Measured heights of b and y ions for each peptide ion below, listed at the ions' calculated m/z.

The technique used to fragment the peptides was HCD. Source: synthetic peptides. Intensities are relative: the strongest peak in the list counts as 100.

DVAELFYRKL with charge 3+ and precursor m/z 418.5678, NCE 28
- 132.102 | 6.3 y1
- 215.103 | 13.0 b2
- 260.197 | 6.5 y2
- 286.140 | 1.7 b3
- 290.184 | 1.8 y4^2
- 363.719 | 15.0 y5^2
- 416.298 | 11.9 y3
- 420.261 | 19.2 y6^2
- 484.782 | 6.7 y7^2
- 520.300 | 17.3 y8^2
- 579.361 | 58.3 y4
- 726.430 | 100.0 y5
- 839.514 | 62.8 y6
- 968.556 | 5.9 y7

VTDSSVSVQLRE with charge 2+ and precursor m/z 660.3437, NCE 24
- 148.060 | 1.5 y1
- 201.123 | 35.8 b2
- 304.162 | 14.2 y2
- 316.150 | 10.9 b3
- 403.182 | 11.8 b4
- 415.740 | 0.5 y7^2
- 417.246 | 14.0 y3
- 459.256 | 0.7 y8^2
- 490.214 | 12.2 b5
- 502.772 | 1.3 y9^2
- 545.304 | 35.2 y4
- 560.286 | 2.6 y10^2
- 586.817 | 9.9 b11^2
- 589.283 | 10.6 b6
- 610.810 | 9.1 y11^2
- 644.373 | 22.2 y5
- 676.315 | 3.7 b7
- 731.405 | 100.0 y6
- 775.383 | 2.1 b8
- 830.473 | 38.3 y7
- 903.442 | 2.7 b9
- 917.505 | 26.8 y8
- 1004.537 | 21.2 y9
- 1016.526 | 2.4 b10
- 1119.564 | 52.4 y10
- 1172.627 | 0.8 b11
- 1220.612 | 9.3 y11

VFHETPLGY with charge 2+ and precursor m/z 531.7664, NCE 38
- 182.081 | 100.0 y1
- 239.103 | 50.2 y2
- 247.144 | 0.4 b2
- 307.650 | 1.4 b5^2
- 352.187 | 1.1 y3
- 356.177 | 4.3 b6^2
- 384.203 | 38.5 b3
- 441.229 | 1.2 b8^2
- 449.239 | 2.7 y4
- 513.246 | 26.4 b4
- 550.287 | 2.2 y5
- 614.293 | 34.5 b5
- 711.346 | 5.8 b6
- 824.430 | 2.2 b7
- 881.452 | 1.9 b8

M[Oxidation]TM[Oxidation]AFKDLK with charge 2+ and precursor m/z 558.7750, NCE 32
- 147.113 | 38.5 y1
- 249.090 | 18.7 b2
- 260.197 | 100.0 y2
- 361.216 | 0.4 y6^2
- 375.224 | 11.9 y3
- 396.126 | 7.3 b3
- 429.180 | 2.5 b7^2
- 434.733 | 4.5 y7^2
- 467.163 | 6.3 b4
- 485.257 | 5.6 y8^2
- 503.319 | 10.0 y4
- 614.231 | 3.3 b5
- 650.387 | 12.9 y5
- 721.424 | 23.1 y6
- 742.326 | 0.8 b6
- 857.353 | 23.3 b7
- 868.460 | 17.5 y7
- 969.507 | 5.2 y8
- 970.437 | 4.4 b8

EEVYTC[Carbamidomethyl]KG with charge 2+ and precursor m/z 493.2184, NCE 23
- 204.134 | 12.2 y2
- 259.092 | 38.4 b2
- 314.642 | 17.4 y5^2
- 358.161 | 6.4 b3
- 364.165 | 38.8 y3
- 428.697 | 0.4 y7^2
- 465.213 | 87.6 y4
- 521.224 | 0.5 b4
- 628.276 | 100.0 y5
- 727.344 | 41.2 y6
- 856.387 | 1.7 y7

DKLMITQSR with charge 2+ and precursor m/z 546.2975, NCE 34
- 175.119 | 14.6 y1
- 244.129 | 40.7 b2
- 246.132 | 0.6 y4^2
- 262.151 | 3.9 y2
- 357.213 | 34.0 b3
- 368.195 | 0.7 y6^2
- 390.210 | 6.0 y3
- 424.737 | 0.4 y7^2
- 488.254 | 9.9 b4
- 488.784 | 11.9 y8^2
- 491.257 | 40.8 y4
- 601.338 | 2.5 b5
- 604.341 | 53.7 y5
- 702.385 | 0.4 b6
- 735.382 | 100.0 y6
- 830.444 | 1.5 b7
- 848.466 | 70.6 y7

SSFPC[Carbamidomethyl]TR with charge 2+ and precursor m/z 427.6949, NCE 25
- 175.071 | 8.1 b2
- 175.119 | 1.1 y1
- 267.129 | 29.4 y4^2
- 276.167 | 1.0 y2
- 322.140 | 0.8 b3
- 340.663 | 26.6 y5^2
- 419.193 | 0.6 b4
- 436.197 | 5.7 y3
- 533.250 | 100.0 y4
- 680.318 | 19.8 y5
- 767.350 | 1.8 y6

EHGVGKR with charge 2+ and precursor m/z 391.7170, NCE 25
- 175.119 | 16.6 y1
- 267.109 | 32.9 b2
- 324.130 | 6.6 b3
- 327.196 | 48.9 y6^2
- 360.235 | 24.0 y3
- 423.199 | 2.1 b4
- 459.304 | 9.1 y4
- 516.325 | 100.0 y5
- 608.315 | 3.4 b6